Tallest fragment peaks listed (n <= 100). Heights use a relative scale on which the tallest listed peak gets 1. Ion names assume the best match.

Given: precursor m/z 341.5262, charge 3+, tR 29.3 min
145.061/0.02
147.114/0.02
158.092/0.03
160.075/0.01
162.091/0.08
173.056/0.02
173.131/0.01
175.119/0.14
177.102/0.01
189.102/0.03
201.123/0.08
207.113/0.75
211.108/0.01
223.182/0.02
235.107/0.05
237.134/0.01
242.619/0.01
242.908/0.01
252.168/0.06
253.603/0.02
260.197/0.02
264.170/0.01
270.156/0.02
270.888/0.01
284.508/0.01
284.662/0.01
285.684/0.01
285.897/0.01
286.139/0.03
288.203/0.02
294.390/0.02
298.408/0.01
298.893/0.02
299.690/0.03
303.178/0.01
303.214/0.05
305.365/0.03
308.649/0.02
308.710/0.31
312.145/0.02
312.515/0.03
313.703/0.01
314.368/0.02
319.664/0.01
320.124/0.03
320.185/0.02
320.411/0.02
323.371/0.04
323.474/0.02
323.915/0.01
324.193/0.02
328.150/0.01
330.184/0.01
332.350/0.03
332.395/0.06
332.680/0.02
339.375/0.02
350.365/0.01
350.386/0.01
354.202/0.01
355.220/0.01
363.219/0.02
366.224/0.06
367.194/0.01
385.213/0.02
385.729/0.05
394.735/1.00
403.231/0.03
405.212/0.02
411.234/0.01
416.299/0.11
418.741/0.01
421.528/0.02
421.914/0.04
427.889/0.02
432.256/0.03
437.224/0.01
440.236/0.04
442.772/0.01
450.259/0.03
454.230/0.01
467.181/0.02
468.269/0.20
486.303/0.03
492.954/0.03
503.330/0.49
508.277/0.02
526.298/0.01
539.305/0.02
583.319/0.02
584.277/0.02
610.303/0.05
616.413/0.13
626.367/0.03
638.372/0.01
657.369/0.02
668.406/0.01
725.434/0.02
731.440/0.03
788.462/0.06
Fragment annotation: 145.061 (GD-CO internal); 158.092 (y(1)-NH3); 173.056 (GD internal); 175.119 (y(1)); 201.123 (IS internal); 207.113 (a(2)); 235.107 (b(2)); 252.168 (y(4)++); 286.139 (GDI internal); 303.214 (y(2)); 308.710 (y(5)++); 312.515 (y(8)+++); 320.124 (FGD internal); 366.224 (y(6)++); 385.729 (y(7)-H2O++); 394.735 (y(7)++); 416.299 (y(3)); 468.269 (y(8)++); 486.303 (y(4)-NH3); 503.330 (y(4)); 616.413 (y(5)); 731.440 (y(6)); 788.462 (y(7))
Putative peptide: SFGDISLKR (0.99)
Modifications: none
Molecular formula: C45H75N13O14
Calculated monoisotopic mass: 1021.5556 Da
Precursor mass error: +1.1 ppm
Bond coverage: 8 of 8
Taxon: Toxoplasma gondii
Residues the ladder does not order: none

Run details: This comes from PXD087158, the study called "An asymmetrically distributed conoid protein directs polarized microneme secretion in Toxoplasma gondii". The sample material stems from Toxoplasma gondii ME49. Proximity-labelling proteomics in Toxoplasma gondii to map protein neighbourhoods of the inner conoid. CF5-TurboID samples were compared with cytosolic TurboID controls, and N- and C-terminal ICAT TurboID fusions were compared with matching controls, with two to three biological replicates each. Recorded for this sample: extract: streptavidin enrichment of biotinylated proteins, in-gel tryptic digest. Proteins were cut into peptides with trypsin.